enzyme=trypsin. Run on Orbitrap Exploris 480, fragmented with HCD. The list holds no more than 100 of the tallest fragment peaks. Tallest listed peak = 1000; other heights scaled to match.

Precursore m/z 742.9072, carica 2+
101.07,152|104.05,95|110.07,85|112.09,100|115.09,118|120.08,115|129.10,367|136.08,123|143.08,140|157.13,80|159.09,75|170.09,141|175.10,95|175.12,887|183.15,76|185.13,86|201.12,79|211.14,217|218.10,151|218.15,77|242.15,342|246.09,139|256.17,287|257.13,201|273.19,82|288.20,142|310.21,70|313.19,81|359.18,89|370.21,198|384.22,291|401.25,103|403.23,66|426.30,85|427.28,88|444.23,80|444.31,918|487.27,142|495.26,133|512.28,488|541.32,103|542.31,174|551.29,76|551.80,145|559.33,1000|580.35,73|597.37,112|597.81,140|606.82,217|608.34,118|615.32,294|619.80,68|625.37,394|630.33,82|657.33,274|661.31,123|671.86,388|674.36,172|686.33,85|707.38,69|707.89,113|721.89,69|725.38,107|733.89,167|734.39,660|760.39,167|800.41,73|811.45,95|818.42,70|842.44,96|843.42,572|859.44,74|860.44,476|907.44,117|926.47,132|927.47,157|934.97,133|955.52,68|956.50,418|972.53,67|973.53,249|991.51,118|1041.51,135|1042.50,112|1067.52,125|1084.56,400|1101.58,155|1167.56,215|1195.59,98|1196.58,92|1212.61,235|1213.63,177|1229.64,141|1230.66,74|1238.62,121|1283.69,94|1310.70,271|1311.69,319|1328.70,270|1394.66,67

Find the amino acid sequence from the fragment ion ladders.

Precursor: m/z 742.9072; charge: 2+; neutral mass: 1483.800 Da.

For the y series, read from the C-terminus and start from water plus a proton (19.018):
y1 175.12: +156.10 = R
y3 444.31: +269.19 = a gap, perhaps L/I + R
y4 559.33: +115.02 = D
y5 674.36: +115.03 = D
y6 860.44: +186.08 = W
y7 973.53: +113.09 = L/I
y8 1101.58: +128.05 = Q
y9 1229.64: +128.06 = Q
From the last y ion to the whole peptide (MH+): 255.17 = a gap, perhaps R + V

The b ions, taken from the N-terminus, build up from a proton (1.007):
b2 143.08: +142.07 = maybe A + A
b3 256.17: +113.09 = L/I
b4 384.22: +128.05 = Q
b5 512.28: +128.06 = Q
b6 625.37: +113.09 = L/I
b7 811.45: +186.08 = W
b8 926.47: +115.02 = D
b9 1041.51: +115.04 = D
b11 1310.70: +269.19 = a gap, perhaps L/I + R
End of the b ladder to MH+ - H2O: 156.10 = R

So far the sequence reads {142.07}LQQLWDD{269.19}R, with masses in place of the unread parts. L = Leu or Ile.

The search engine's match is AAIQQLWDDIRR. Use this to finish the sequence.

AA weighs 142.074, for the gap of 142.07.
IR weighs 269.185, for the gap of 269.19.
The whole peptide comes to 1483.790 Da, against 1483.800 measured.

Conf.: near certain, 99%
Marked peaks:
101.07,imm(Q)
112.09,imm(R-NH3)
115.09,a(2)
143.08,b(2)
157.13,int. AI-CO
159.09,imm(W)
175.12,y(1)
185.13,int. AI
242.15,int. IQ
256.17,b(3)
257.13,int. QQ
313.19,int. AIQ
370.21,int. IQQ
384.22,b(4)
426.30,y(3)-H2O
427.28,y(3)-NH3
444.31,y(3)
487.27,y(7)²⁺
495.26,b(5)-NH3
512.28,b(5)
541.32,y(4)-H2O
542.31,y(4)-NH3
551.29,y(8)²⁺
559.33,y(4)
597.37,a(6)
606.82,y(9)-NH3²⁺
608.34,b(6)-NH3
615.32,y(9)²⁺
625.37,b(6)
657.33,y(5)-NH3
671.86,y(10)²⁺
674.36,y(5)
707.38,y(11)²⁺
707.89,y(11)²⁺ isotope
733.89,precursor-H2O²⁺
734.39,precursor-NH3²⁺
811.45,b(7)
842.44,y(6)-H2O
843.42,y(6)-NH3
860.44,y(6)
926.47,b(8)
955.52,y(7)-H2O
956.50,y(7)-NH3
973.53,y(7)
1041.51,b(9)
1084.56,y(8)-NH3
1101.58,y(8)
1212.61,y(9)-NH3
1229.64,y(9)
1310.70,b(11)